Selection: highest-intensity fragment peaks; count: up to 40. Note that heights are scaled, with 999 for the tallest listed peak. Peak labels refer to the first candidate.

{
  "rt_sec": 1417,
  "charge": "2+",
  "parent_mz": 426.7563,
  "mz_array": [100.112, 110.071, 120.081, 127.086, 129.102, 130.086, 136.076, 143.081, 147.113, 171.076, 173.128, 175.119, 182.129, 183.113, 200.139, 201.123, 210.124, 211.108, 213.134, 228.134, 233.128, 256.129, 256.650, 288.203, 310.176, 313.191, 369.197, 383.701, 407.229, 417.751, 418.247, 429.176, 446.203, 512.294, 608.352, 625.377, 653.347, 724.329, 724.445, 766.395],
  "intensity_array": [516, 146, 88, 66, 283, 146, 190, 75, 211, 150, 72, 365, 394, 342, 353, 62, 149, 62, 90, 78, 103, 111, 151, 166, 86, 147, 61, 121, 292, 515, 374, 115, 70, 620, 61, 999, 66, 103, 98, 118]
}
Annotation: 175.12 y(1)+ +R; 288.20 y(2)+ +L; 512.29 y(4)+ +SH; 256.65 y(4)++; 625.38 y(5)+ +L; 313.19 y(5)++; 724.45 y(6)+ +V; 228.13 b(2)+ +QV; 608.35 y(5)-NH3+; 210.12 b(2)-H2O+; 211.11 b(2)-NH3+; 200.14 a(2)+; 417.75 prec-H2O++; 418.25 prec-NH3++; 173.13 LS-CO internal; 183.11 LS-H2O internal; 201.12 LS internal; 110.07 H immonium
Assignment: QVLSHLR
Assignment confidence: probable, 95%
Modifications: none
Formula: C37H65N13O10
Error: +0.4 ppm
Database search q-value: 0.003
Protein match: Retinol dehydrogenase 16 (RDH16, O75452)
Position in protein: 22-28
Order taken from the database: S4-H5

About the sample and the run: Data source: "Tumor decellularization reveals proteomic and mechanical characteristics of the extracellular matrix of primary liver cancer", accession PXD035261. The material is from Homo sapiens. Digestion protease: trypsin. The spectra come from Orbitrap Fusion Lumos, and fragmentation was by HCD.